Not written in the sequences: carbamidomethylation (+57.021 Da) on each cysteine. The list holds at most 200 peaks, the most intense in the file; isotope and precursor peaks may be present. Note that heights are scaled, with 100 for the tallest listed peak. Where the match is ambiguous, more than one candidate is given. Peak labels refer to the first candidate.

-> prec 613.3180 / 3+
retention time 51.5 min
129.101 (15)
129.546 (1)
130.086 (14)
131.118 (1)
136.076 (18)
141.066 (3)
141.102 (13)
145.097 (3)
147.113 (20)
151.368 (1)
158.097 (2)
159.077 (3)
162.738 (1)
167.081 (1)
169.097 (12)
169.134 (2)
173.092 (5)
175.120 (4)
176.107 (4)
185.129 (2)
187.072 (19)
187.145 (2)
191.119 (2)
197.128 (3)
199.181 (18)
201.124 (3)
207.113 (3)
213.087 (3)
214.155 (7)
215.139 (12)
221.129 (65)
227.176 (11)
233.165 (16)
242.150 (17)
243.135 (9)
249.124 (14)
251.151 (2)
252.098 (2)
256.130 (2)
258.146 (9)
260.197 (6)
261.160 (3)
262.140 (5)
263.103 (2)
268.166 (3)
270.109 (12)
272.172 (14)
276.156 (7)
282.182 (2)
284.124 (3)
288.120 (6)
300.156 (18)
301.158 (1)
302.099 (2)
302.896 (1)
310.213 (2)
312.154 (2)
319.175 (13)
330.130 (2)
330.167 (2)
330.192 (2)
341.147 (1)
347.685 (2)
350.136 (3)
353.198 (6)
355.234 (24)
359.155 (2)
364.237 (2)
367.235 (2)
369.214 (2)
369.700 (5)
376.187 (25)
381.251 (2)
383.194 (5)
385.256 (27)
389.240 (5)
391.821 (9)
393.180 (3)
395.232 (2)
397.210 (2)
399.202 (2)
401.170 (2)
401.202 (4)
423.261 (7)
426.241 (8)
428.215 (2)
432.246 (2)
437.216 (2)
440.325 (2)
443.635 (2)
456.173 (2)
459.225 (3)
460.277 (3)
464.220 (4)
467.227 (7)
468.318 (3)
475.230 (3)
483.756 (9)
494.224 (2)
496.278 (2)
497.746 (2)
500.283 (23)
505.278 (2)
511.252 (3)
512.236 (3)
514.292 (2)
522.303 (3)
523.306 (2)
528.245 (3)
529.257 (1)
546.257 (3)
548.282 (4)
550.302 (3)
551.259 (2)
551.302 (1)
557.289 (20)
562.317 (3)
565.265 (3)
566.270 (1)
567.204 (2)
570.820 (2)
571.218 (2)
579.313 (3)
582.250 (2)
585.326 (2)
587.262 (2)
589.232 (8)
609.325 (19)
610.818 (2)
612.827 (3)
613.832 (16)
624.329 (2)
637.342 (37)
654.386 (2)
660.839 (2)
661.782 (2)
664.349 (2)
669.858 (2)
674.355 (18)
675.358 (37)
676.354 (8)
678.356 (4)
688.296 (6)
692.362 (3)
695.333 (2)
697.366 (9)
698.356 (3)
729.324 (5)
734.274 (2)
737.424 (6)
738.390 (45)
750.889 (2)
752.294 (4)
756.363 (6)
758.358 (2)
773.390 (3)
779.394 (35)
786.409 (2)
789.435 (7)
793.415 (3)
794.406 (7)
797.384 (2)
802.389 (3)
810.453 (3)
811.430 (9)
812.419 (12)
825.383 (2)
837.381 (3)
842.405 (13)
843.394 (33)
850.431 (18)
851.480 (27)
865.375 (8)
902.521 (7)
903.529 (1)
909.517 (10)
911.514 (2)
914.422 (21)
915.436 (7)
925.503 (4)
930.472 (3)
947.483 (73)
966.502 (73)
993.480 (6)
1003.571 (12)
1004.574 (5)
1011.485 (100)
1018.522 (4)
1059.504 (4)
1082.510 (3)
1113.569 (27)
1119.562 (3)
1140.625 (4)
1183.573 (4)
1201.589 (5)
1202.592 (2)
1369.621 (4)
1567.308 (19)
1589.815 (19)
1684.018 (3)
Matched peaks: y1 at 147.113 | y2 at 276.156 | y3 at 389.240 | y4 at 460.277 | y7 at 789.435 | y8 at 902.521 | y9 at 1003.571 | y10 at 1140.625 | y10^2 at 570.820 | y12^2 at 678.356 | y14 at 1589.815 | b2 at 249.124 | y1-18 at 129.101 | y1-17 at 130.086 | y2-18 at 258.146 | y6-17^2 at 330.167 | y13-18^2 at 750.889 | y14-18^2 at 786.409 | b14-17^2 at 773.390 | a2 at 221.129 | imm Y at 136.076 | y8 13C at 903.529 | y9 13C at 1004.574
Proposed sequence: TFAYTNHTILSEALEK [99%]
Modified residues: none
Elemental formula: C83H128N20O27
Explained intensity: 15%
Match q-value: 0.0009
Protein: Alpha-1,4 glucan phosphorylase (glgP, A0A0B7H314)
Protein positions: 351-366
Residues whose order the peaks leave open: T1-F2, A3-Y4, T5-N6, L10-E12
Probable second peptide in the scan: IFDLTHDIPR [z=2] - y1 at 175.120 | b2 at 261.160 | y2 at 272.172 | b3 at 376.187 | y3 at 385.256 | y4 at 500.283 | y5 at 637.342 | y6 at 738.390 | b7 at 842.405 | y7 at 851.480 | y8 at 966.502 | y9 at 1113.569

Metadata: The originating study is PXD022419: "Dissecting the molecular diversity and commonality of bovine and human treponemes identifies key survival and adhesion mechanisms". Sample details: organism: Treponema phagedenis; material: cell pellet. Proteolytic enzyme: trypsin. MS/MS acquired on Q Exactive.